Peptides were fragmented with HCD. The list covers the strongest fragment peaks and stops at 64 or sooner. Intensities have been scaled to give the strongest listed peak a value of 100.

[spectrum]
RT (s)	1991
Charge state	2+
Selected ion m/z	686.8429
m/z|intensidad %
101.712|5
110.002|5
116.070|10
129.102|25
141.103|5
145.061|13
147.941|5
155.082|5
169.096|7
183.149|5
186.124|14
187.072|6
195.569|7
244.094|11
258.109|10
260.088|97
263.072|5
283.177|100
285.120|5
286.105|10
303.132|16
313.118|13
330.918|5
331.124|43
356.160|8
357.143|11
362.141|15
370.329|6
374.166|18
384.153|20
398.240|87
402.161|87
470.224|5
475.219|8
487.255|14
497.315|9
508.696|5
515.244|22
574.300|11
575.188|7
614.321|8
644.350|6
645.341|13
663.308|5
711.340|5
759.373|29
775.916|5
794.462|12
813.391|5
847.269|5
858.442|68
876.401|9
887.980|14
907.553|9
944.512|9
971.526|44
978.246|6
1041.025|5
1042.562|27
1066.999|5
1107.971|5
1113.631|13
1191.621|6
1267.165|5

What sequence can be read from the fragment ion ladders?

The precursor at m/z 686.8429, charge 2+, has a neutral mass of 1371.671 Da.

For the y series, read from the C-terminus and start from water plus a proton (19.018):
y1 116.070: +97.052 = P
y(n) 398.240: +282.170 = an unassigned stretch
y(n) 497.315: +99.075 = V
y(n) 644.350: +147.035 = M(+15.99)
y(n) 759.373: +115.023 = D
y(n) 858.442: +99.069 = V
y(n) 971.526: +113.084 = L/I
y(n) 1042.562: +71.036 = A
Mass difference, last y ion to MH+: 330.12 = an unassigned stretch

b series read N-terminus first; origin at a proton (1.007):
b2 145.061: +144.054 = a gap, perhaps G + S
b3 260.088: +115.027 = D
b4 331.124: +71.036 = A
b5 402.161: +71.037 = A
b6 515.244: +113.083 = L/I
b7 614.321: +99.077 = V

Result: [144.054 Da]DAALVDM(ox)V[282.170 Da]P, incomplete where a mass is shown. Any L could be I.

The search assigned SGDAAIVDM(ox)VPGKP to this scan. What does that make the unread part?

SG weighs 144.053, for the gap of 144.054.
PGK weighs 282.169, for the gap of 282.170.
The whole peptide comes to 1371.670 Da, against 1371.671 measured.

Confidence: 99%
Matched peaks:
m/z 116.070: y1
m/z 398.240: y4
m/z 497.315: y5
m/z 644.350: y6
m/z 759.373: y7
m/z 858.442: y8
m/z 971.526: y9
m/z 1042.562: y10
m/z 145.061: b2
m/z 260.088: b3
m/z 331.124: b4
m/z 402.161: b5
m/z 515.244: b6
m/z 614.321: b7
m/z 283.177: y3-H2O
m/z 313.118: b4-H2O
m/z 384.153: b5-H2O
m/z 711.340: b8-H2O
m/z 303.132: a4
m/z 374.166: a5
m/z 155.082: int PG
m/z 186.124: int GK
m/z 187.072: int DA
m/z 244.094: int GDA
m/z 258.109: int DAA
m/z 263.072: int DM(ox)
m/z 362.141: int VDM(ox)
m/z 475.219: int IVDM(ox)